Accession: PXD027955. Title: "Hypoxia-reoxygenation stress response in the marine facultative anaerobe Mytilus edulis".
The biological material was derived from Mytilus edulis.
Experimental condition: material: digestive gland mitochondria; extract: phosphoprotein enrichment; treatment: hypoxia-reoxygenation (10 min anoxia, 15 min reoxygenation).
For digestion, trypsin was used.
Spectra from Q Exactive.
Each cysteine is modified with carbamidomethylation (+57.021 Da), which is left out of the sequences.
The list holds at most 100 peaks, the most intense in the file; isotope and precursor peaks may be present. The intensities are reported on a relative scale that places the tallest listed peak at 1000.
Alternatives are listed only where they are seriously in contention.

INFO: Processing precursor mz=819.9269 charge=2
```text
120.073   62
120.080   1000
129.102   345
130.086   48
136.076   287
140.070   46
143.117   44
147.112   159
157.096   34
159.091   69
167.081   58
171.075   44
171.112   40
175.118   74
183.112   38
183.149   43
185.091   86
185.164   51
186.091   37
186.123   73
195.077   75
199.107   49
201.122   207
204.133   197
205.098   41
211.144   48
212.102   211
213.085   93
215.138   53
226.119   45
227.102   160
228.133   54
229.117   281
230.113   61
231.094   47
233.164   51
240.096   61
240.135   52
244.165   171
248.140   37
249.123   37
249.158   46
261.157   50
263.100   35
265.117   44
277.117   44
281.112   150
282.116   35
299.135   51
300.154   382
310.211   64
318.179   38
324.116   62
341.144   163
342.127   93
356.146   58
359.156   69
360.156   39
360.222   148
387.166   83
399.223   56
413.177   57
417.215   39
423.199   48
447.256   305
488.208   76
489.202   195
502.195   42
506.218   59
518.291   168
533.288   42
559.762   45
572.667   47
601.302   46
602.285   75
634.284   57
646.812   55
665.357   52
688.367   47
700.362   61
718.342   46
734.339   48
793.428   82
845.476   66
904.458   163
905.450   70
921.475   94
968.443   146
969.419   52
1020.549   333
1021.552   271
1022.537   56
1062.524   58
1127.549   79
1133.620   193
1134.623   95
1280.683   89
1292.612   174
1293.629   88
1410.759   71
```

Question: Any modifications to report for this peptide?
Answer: No.

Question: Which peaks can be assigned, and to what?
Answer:
147.11	y1
204.13	y2
360.22	y4
447.26	y5
518.29	y6
665.36	y7
793.43	y8
921.48	y9
1020.55	y10
1133.62	y11
1280.68	y12
230.11	b2
359.16	b3
506.22	b4
129.10	y1-H2O
130.09	y1-NH3
186.12	y2-H2O
904.46	y9-NH3
212.10	b2-H2O
213.09	b2-NH3
341.14	b3-H2O
342.13	b3-NH3
488.21	b4-H2O
489.20	b4-NH3
601.30	b5-H2O
602.29	b5-NH3
700.36	b6-H2O
157.10	int GV
228.13	int VQ
231.09	int TE
233.16	int FI-CO
249.12	int EF-CO
261.16	int FI
277.12	int EF
120.08	imm F
1021.55	y10 isotope
1134.62	y11 isotope

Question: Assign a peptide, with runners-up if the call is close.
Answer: {"QTEFIVQQFASGVGK": "99%"}

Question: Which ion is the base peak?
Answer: m/z 120.080 = imm F; the immonium ion of phenylalanine.